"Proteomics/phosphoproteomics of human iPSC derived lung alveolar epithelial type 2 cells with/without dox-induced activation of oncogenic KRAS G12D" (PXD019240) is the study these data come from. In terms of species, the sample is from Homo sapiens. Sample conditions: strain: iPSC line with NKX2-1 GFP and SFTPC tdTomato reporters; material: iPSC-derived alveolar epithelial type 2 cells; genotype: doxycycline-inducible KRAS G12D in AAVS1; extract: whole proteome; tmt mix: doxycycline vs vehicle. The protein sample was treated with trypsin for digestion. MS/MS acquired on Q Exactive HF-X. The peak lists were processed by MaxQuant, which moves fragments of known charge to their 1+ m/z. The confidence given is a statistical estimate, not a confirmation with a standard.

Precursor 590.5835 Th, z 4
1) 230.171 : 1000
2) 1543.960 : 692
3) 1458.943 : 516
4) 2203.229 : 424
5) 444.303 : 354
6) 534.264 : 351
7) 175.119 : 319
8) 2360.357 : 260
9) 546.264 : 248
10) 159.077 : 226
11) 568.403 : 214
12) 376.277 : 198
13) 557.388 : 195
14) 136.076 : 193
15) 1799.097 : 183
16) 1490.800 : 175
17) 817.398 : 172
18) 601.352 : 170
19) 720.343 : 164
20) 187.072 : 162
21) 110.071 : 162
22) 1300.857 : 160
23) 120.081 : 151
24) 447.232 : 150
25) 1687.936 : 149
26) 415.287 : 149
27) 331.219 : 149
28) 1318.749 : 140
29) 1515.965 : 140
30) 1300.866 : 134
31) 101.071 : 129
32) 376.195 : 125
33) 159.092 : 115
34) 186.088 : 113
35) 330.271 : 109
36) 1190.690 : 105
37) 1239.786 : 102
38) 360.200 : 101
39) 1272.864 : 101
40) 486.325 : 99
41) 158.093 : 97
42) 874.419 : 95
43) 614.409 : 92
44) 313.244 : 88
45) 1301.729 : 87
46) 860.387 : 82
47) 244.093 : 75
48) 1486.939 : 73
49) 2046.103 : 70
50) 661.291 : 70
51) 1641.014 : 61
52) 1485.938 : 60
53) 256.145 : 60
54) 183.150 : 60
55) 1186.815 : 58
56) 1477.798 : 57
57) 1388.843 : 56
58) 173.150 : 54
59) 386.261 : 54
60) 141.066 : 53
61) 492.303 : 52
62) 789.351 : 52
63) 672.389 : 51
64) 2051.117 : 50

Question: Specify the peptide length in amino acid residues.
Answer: 18 residues long.

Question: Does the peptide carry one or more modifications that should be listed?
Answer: Yes, record a TMT 6/10/11-plex tag on K4 and a TMT 6/10/11-plex tag on K8.

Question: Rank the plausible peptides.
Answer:
1. DAGK[+229.1629]APLK[+229.1629]IFAQDGEGQR: confident, 99%

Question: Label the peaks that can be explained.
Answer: imm. Q (101.071); imm. F (120.081); y1-NH3 (158.093); a2 (159.077); y1 (175.119); b2 (187.072); intact tag (230.171); b3 (244.093); y3 (360.200); AGK[+229.1629] internal (486.325); y5 (546.264); PLK[+229.1629] internal (568.403); b4 (601.352); y6 (661.291); b5 (672.389); y7 (789.351); y8 (860.387); b8 (1239.786); y11 (1477.798); y13 (1687.936)

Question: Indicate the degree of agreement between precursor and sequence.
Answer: Theoretical m/z 590.5838; mass error -0.5 ppm.

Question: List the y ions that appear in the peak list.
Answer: y1, y3, y5, y6, y7, y8, y11 and y13.

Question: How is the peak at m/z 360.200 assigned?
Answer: m/z 360.200 is labelled y3, which refers to the last 3 residues (GQR), charge 1+.

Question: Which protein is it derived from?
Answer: Filamin-B (FLNB, O75369), residues 674 to 691.